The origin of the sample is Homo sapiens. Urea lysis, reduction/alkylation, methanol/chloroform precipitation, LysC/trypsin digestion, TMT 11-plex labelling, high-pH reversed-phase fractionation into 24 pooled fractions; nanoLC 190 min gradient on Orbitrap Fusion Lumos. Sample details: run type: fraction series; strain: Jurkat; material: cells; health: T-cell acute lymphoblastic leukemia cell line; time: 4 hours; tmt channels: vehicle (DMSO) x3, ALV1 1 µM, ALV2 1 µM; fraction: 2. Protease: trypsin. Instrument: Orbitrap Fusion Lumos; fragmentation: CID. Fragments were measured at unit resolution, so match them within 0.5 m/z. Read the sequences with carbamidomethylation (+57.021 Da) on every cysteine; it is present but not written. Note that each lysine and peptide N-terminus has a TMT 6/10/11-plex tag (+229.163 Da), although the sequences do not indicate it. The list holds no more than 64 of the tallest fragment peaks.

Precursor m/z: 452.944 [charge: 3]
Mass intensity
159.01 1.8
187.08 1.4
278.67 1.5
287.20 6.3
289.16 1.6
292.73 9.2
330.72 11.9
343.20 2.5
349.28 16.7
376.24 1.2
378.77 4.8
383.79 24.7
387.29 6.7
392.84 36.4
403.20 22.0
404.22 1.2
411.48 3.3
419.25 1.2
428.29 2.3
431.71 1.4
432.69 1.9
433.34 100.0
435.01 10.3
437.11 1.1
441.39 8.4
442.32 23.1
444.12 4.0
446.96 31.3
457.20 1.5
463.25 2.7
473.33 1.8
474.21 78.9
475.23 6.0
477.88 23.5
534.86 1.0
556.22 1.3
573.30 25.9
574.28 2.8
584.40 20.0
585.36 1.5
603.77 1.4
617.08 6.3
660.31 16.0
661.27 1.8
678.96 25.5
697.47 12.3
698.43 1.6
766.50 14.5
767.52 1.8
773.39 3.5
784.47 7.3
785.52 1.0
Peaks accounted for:
mz,ion
403.20,y3
474.21,y4
573.30,y5
287.20,y5++
660.31,y6
330.72,y6++
773.39,y7
387.29,y7++
343.20,b1
584.40,b3
292.73,b3++
697.47,b4
349.28,b4++
784.47,b5
392.84,b5++
477.88,b7++
766.50,b5-H2O
383.79,b5-H2O++
433.34,b6-H2O++
428.29,a2
442.32,b6++ or y8-H2O++
446.96,p-H2O+++
404.22,y3 iso1
475.23,y4 iso1
574.28,y5 iso1
585.36,b3 iso1
661.27,y6 iso1
698.43,b4 iso1
785.52,b5 iso1
Candidate peptides:
* LIQLSVANNR - 0.99
Modifications: only the fixed ones | Monoisotopic mass: 1355.8088 Da | Matched intensity: 85% | Cleavages seen: 6 of 9 | Taxon: Homo sapiens